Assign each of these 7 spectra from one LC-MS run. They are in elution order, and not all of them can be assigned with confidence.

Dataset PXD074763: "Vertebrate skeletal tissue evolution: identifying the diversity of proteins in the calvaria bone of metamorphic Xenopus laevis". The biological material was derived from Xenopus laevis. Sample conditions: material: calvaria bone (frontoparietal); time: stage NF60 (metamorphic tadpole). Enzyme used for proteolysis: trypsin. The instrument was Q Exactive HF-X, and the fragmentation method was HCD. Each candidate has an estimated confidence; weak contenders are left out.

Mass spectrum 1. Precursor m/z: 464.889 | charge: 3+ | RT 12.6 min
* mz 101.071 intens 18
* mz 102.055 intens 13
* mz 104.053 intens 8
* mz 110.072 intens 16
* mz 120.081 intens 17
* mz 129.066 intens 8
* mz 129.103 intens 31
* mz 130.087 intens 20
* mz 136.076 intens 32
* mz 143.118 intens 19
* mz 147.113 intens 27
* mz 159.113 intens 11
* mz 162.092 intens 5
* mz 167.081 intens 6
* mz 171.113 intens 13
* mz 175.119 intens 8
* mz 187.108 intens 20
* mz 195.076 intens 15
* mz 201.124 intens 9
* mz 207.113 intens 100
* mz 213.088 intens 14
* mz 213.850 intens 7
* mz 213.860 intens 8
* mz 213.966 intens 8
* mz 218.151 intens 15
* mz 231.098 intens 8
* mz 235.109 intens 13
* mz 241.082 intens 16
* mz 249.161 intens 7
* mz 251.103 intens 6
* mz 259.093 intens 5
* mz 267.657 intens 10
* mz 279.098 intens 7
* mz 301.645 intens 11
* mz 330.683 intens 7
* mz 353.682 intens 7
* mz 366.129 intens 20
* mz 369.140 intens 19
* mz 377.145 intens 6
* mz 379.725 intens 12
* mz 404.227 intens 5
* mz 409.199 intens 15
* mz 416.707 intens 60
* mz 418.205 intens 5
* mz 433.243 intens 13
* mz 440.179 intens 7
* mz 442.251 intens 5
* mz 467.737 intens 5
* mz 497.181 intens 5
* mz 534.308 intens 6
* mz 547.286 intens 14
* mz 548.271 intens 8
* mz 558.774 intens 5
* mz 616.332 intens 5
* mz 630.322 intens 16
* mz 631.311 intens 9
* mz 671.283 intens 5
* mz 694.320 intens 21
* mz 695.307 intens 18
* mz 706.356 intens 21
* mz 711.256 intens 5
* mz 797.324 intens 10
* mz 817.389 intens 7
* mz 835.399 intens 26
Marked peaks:
101.071  imm. Q
102.055  a1
129.103  y1-H2O
130.087  y1-NH3
147.113  y1
231.098  a2
241.082  b2-H2O
259.093  b2
267.657  y4 2+
353.682  y6 2+
369.140  b3-H2O
409.199  y7-H2O 2+
418.205  y7 2+
440.179  b4-H2O
467.737  y8 2+
534.308  y4
558.774  y10-NH3 2+
706.356  y6
817.389  y7-H2O
835.399  y7
Likeliest peptide: EEQAVEGDC(+57.02)KVK selected as M+1
Match confidence: 0.99
Intensity explained: 30%; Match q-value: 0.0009

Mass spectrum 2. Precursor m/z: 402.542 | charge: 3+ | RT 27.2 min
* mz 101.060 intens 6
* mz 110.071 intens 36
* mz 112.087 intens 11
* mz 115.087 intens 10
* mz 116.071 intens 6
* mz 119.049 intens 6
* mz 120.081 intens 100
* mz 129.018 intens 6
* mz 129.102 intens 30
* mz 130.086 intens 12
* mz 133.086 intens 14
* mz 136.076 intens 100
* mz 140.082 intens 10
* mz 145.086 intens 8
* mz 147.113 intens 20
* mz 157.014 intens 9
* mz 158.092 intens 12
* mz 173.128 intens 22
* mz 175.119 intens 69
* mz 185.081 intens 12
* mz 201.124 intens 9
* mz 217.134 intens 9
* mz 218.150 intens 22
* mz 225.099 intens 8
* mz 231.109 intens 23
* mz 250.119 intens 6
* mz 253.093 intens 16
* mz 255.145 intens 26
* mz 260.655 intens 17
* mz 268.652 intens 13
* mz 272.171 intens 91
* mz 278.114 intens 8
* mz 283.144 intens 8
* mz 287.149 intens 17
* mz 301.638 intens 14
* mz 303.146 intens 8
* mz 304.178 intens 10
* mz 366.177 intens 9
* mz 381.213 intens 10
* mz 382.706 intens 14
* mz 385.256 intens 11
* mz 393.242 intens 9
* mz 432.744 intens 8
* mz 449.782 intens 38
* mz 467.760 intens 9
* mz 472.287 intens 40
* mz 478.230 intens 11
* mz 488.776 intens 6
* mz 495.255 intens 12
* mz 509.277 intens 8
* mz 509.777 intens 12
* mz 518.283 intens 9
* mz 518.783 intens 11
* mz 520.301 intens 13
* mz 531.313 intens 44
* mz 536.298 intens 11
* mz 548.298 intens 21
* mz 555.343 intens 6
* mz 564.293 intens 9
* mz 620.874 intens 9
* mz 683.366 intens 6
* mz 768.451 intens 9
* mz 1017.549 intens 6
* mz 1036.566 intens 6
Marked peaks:
112.087  imm. R-NH3
120.081  imm. F
129.102  y1-H2O
130.086  y1-NH3
136.076  imm. Y
147.113  y1
201.124  y2-NH3
218.150  y2
287.149  b2-NH3
304.178  b2
381.213  y3
478.230  y4-NH3
495.255  y4
536.298  a4
564.293  b4
Likeliest peptide: FRP(+15.99)FFNYAK
Match confidence: 0.75

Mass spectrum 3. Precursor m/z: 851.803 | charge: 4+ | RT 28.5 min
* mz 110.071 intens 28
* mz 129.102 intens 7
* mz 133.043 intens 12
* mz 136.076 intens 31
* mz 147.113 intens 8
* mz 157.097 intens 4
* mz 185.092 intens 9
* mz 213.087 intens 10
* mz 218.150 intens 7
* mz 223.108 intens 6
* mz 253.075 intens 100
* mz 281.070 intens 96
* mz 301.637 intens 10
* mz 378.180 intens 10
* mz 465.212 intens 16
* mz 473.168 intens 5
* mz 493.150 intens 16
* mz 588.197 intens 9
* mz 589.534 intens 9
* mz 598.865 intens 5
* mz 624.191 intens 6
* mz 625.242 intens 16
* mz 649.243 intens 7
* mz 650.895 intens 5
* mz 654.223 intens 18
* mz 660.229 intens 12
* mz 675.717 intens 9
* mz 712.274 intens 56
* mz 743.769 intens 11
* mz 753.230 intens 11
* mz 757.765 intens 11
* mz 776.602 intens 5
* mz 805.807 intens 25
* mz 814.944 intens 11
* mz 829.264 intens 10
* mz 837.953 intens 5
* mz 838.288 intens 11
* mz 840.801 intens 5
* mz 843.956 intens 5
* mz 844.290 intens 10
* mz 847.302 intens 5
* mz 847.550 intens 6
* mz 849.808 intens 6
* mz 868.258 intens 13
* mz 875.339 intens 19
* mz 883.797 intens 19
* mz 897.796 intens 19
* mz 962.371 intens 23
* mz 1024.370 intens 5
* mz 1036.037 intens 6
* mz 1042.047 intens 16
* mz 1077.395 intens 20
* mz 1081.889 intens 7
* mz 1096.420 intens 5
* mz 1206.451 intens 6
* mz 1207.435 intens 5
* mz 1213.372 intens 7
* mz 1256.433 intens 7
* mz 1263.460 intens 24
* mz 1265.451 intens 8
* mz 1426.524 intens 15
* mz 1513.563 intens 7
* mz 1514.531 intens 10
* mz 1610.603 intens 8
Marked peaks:
110.071  imm. H
129.102  y1-H2O
133.043  imm. C(cam)
136.076  imm. Y
147.113  y1
157.097  PS-CO internal
185.092  PS internal
213.087  PD internal
218.150  y2
253.075  a2
281.070  b2
378.180  y3
465.212  y4
473.168  PDME internal
493.150  b4
588.197  PDMED internal
598.865  b14 3+
624.191  b5
625.242  y5
649.243  PSYGED internal
660.229  b16 3+
675.717  b11 2+
712.274  y6
753.230  b6
776.602  b19 3+
805.807  y14 2+
814.944  b20 3+
829.264  b13 2+
843.956  b21 3+
844.290  b21 3+ 13C
847.302  p-H2O 4+
847.550  p-NH3 4+
868.258  b7
875.339  y7
897.796  b14 2+
962.371  y8
1042.047  y26 3+
1077.395  y9
1096.420  y18 2+
1213.372  b10
1256.433  b21-H2O 2+
1263.460  y11
1426.524  y12
1513.563  y13
1610.603  y14
Likeliest peptide: C(+39.99)HPDMEDGC(+57.02)QHFC(+57.02)HPSYGEDSYSC(+57.02)SC(+57.02)AK
Match confidence: 0.75

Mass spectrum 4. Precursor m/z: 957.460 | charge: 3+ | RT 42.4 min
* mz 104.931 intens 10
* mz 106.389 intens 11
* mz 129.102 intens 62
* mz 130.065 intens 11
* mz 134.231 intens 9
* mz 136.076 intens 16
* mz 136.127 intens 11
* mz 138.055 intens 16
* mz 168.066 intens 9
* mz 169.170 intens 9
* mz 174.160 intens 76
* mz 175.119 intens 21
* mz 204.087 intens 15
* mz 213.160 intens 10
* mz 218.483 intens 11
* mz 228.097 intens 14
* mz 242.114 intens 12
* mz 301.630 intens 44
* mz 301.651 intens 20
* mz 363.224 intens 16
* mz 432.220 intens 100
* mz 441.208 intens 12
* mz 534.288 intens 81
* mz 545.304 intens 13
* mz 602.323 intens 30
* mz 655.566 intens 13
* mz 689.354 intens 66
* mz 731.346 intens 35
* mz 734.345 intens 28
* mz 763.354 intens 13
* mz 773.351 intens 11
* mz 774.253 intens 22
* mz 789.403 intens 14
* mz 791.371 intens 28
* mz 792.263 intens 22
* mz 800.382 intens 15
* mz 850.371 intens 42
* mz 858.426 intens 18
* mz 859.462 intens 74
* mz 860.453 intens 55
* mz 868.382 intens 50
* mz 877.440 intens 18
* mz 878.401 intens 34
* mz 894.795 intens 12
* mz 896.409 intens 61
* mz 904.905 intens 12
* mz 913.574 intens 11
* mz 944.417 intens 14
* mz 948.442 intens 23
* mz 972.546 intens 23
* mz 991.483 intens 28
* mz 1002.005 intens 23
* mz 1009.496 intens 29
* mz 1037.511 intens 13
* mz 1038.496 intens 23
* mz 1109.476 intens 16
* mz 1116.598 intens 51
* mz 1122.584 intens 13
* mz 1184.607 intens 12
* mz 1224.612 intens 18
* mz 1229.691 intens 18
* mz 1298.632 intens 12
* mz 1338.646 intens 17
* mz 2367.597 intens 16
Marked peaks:
175.119  y1
242.114  b3
432.220  y4
545.304  y5
602.323  y6
689.354  y7
850.371  b11-H2O
859.462  y9
868.382  b11
972.546  y10
1002.005  y22 2+
1037.511  y23 2+
1109.476  b14
1116.598  y12
1229.691  y13
Likeliest peptide: GPSGESGPAGAP(+15.99)GASGPSGM(+15.99)LGSLGISGLP(+15.99)GSR
Match confidence: 0.30
Could also be: GPSGESGPAGAP(+15.99)GASGP(+15.99)SGMLGSLGISGLP(+15.99)GSR - 0.10
The site of the modification is ambiguous.

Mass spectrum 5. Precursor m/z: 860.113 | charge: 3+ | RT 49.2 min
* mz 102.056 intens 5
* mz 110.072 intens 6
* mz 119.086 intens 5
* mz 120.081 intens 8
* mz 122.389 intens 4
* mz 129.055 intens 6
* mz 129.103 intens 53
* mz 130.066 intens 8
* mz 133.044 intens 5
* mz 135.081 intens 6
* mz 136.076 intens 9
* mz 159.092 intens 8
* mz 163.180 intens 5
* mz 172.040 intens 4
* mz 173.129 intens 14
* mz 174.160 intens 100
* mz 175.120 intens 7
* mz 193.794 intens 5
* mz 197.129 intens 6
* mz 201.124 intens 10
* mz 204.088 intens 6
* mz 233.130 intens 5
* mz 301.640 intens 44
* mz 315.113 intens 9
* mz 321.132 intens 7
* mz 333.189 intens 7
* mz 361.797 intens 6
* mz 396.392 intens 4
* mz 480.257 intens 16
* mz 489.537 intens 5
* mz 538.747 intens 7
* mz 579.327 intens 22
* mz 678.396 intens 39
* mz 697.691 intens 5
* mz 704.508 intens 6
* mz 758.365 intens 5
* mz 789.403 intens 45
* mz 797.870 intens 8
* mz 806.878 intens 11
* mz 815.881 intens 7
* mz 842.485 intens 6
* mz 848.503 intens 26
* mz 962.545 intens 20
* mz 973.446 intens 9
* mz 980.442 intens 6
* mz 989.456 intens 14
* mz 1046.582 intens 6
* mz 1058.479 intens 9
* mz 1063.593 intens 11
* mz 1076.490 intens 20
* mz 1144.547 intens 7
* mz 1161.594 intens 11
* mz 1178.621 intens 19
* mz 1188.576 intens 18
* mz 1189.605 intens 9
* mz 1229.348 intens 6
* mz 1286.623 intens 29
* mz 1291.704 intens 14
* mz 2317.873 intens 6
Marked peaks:
120.081  imm. F
173.129  a2
175.120  y1
201.124  b2
333.189  y3
480.257  y4
538.747  b10 2+
579.327  y5
678.396  y6
848.503  y8
962.545  y9
989.456  b9
1058.479  b10-H2O
1063.593  y10
1076.490  b10
1161.594  y11-NH3
1178.621  y11
1286.623  b12
1291.704  y12
Likeliest peptide: VTSSLDRDDSPIIDTNGIVVFGTR selected as M+1
Match confidence: 0.99
Intensity explained: 39%; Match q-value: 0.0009

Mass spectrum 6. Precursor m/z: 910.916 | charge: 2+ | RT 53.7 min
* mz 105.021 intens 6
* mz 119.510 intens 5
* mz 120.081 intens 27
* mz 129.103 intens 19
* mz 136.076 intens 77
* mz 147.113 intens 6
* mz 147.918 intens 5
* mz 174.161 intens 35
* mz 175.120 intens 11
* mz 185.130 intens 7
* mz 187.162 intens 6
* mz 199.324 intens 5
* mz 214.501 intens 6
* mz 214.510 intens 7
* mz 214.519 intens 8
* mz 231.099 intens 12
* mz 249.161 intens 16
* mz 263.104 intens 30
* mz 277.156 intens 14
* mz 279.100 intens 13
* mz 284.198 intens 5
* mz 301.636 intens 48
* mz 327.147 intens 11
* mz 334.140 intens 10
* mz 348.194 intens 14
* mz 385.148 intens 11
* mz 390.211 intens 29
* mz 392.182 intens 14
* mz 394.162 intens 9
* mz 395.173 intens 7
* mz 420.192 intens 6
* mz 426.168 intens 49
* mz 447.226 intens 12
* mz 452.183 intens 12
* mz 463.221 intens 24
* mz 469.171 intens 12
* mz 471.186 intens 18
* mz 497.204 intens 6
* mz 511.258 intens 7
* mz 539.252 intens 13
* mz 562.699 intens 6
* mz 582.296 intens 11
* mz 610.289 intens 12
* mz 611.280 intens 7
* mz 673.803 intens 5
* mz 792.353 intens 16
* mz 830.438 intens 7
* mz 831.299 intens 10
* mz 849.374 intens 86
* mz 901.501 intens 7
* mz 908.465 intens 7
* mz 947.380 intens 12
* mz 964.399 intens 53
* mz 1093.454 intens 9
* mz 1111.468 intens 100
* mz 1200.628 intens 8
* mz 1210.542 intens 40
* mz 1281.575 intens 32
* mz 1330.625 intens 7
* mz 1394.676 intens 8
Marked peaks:
120.081  imm. F
136.076  imm. Y
175.120  y1
185.130  LA internal
231.099  ET internal
249.161  YL-CO internal
263.104  b2
277.156  YL internal
279.100  DY internal
284.198  LAV internal
348.194  YLA internal
390.211  y3
392.182  DYL internal
426.168  b3
463.221  DYLA internal
511.258  a4
539.252  b4
582.296  a5
610.289  b5
792.353  y7
849.374  y8
947.380  y9-NH3
964.399  y9
1093.454  y10-H2O
1111.468  y10
1210.542  y11
1281.575  y12
Likeliest peptide: FDYLAVFN(+0.98)GGETDNTR selected as M+1
Match confidence: 0.90
Intensity explained: 68%

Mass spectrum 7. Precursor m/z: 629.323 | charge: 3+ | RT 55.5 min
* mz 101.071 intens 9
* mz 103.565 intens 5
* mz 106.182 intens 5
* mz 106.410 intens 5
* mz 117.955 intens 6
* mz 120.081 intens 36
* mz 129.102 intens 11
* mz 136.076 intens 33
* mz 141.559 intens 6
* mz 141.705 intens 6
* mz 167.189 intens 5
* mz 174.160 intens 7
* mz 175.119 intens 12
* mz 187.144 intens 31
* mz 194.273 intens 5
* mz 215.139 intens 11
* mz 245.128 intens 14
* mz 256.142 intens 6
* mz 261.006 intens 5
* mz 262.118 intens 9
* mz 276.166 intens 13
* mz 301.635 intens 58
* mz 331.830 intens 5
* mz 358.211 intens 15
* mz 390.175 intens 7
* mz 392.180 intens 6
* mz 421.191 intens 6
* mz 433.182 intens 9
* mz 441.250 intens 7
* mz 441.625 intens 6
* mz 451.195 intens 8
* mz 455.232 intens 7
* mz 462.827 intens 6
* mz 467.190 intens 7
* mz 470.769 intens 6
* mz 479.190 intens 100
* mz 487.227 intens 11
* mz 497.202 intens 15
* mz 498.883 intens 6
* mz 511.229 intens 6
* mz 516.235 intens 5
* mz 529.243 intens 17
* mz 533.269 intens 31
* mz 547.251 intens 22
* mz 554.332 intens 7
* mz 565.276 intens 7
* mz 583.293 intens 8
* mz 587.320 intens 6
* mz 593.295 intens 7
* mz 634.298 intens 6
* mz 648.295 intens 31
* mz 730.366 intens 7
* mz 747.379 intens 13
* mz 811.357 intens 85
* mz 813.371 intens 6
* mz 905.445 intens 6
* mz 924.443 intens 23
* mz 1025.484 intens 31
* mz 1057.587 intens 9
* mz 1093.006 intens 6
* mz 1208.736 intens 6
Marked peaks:
101.071  imm. Q
120.081  imm. F
136.076  imm. Y
175.119  y1
187.144  IT-CO internal
215.139  IT internal
245.128  PF internal
262.118  b2
276.166  y2
358.211  PFL internal
390.175  b3
392.180  IYD internal
487.227  b4
516.235  y4-NH3
533.269  y4
634.298  b5
648.295  y5
747.379  b6
811.357  y6
924.443  y7
1025.484  y8
Likeliest peptide: FNQPFLITIYDQETR selected as M+1
Match confidence: 0.99
Intensity explained: 50%; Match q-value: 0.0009